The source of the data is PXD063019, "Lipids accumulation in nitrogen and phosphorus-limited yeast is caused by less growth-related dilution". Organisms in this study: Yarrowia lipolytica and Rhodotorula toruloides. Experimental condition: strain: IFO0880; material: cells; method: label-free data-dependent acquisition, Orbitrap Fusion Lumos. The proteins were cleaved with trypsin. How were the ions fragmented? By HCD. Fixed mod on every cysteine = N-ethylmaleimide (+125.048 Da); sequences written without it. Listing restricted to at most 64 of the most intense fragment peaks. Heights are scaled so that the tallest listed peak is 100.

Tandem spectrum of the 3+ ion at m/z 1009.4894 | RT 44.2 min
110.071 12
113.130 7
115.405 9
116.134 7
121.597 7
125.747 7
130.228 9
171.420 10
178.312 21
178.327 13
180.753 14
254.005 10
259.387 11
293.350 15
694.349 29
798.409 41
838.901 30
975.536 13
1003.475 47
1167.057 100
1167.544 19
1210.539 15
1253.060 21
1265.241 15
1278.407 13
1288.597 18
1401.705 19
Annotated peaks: 798.41 -> y8 | 838.90 -> y17^2 | 1167.06 -> y24^2 | 1288.60 -> y27^2 | 694.35 -> b7 | 1003.48 -> precursor-H2O^3 | 110.07 -> Imm-H
Leading candidate: HSLLAGDPIASNSSPNPSATSSHPSPSASPR (60%)